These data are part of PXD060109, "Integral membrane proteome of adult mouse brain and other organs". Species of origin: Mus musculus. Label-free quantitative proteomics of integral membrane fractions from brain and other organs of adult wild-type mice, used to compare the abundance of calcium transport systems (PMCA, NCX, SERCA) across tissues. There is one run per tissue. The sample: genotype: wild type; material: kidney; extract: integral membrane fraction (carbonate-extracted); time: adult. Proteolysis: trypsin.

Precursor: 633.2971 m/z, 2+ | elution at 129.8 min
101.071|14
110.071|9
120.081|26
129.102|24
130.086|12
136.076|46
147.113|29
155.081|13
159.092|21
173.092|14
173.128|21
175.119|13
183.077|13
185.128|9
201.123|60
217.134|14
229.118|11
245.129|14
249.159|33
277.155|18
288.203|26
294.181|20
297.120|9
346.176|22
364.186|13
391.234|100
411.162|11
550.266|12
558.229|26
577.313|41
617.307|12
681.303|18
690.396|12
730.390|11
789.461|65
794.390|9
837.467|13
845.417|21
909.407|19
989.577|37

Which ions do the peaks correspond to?
y1 +R (175.119) | y2 +L (288.203) | y4 +M(ox)D (550.266) | y5 +M (681.303) | y6 +L (794.390) | b2 +DL (229.118) | y5-CH4SO (617.307) | y6-CH4SO (730.390) | y7-CH4SO (845.417) | a2 (201.123) | Q immonium (101.071)

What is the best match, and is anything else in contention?
* DLQDLMM(ox)DLR	strong, 95%
Looks chimeric with: EANNFLWPFK, 2+, precursor 633.32. Ions: y1 (147.113) | y2 (294.181) | y3 (391.234) | y4 (577.313) | y5 (690.396) | y6 (837.467)